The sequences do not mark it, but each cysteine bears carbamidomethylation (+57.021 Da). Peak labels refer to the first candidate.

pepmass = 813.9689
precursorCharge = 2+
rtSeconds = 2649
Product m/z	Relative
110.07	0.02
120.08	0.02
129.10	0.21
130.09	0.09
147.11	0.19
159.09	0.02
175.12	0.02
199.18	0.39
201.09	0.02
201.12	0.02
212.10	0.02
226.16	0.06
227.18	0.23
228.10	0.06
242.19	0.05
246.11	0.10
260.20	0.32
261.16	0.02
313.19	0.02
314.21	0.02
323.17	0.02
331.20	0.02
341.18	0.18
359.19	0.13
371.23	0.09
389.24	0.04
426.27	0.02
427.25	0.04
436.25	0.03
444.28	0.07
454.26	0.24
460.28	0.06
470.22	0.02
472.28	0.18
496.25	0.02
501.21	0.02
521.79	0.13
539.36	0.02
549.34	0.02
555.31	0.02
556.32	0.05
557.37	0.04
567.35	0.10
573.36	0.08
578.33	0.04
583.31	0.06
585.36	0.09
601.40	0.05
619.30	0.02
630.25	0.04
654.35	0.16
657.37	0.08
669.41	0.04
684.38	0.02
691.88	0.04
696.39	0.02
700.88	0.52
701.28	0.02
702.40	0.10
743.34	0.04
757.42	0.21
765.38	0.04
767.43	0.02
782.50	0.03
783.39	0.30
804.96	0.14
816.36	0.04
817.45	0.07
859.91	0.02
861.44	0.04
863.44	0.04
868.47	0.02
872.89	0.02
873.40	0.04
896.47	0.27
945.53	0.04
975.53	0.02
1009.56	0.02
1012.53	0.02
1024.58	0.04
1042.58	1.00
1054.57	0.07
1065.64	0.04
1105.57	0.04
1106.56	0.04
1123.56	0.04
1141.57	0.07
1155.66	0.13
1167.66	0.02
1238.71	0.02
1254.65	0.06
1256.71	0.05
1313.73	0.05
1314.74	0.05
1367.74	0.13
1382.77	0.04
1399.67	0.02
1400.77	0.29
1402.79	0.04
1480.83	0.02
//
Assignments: y1-H2O = 129.10, y1-NH3 = 130.09, y1 = 147.11, a2 = 199.18, int AE = 201.09, int LS = 201.12, int PK = 226.16, b2 = 227.18, int SGT-H2O = 228.10, y2-H2O = 242.19, int SGT = 246.11, y2 = 260.20, b3 = 314.21, int PKD = 341.18, int LSGT = 359.19, b4 = 371.23, y3 = 389.24, int LAEL = 427.25, a5 = 444.28, b5-H2O = 454.26, y4 = 460.28, int PKDE = 470.22, b5 = 472.28, y9 2+ = 521.79, a6 = 557.37, b6-H2O = 567.35, y5 = 573.36, y10 2+ = 578.33, int PKDEL = 583.31, b6 = 585.36, int PKDELA = 654.35, y12 2+ = 657.37, b13 2+ = 684.38, y13-H2O 2+ = 691.88, y13 2+ = 700.88, y6 = 702.40, y14 2+ = 757.42, prec-H2O 2+ = 804.96, y8 = 945.53, y9-H2O = 1024.58, y9 = 1042.58, y10 = 1155.66, b11 = 1167.66, y11 = 1256.71, y12 = 1313.73, y12 M+1 = 1314.74, b13 = 1367.74, y13 = 1400.77, b14 = 1480.83
Shortlist:
* ILSGTLPKDELAELK 99%
Modified residues: none
Matched intensity: 75%
Bond coverage: 13 of 14
Protein: Dedicator of cytokinesis protein 5 (DOCK5, Q9H7D0)
Position in protein: 131-145

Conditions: Taxon: Homo sapiens. Fragmentation = HCD.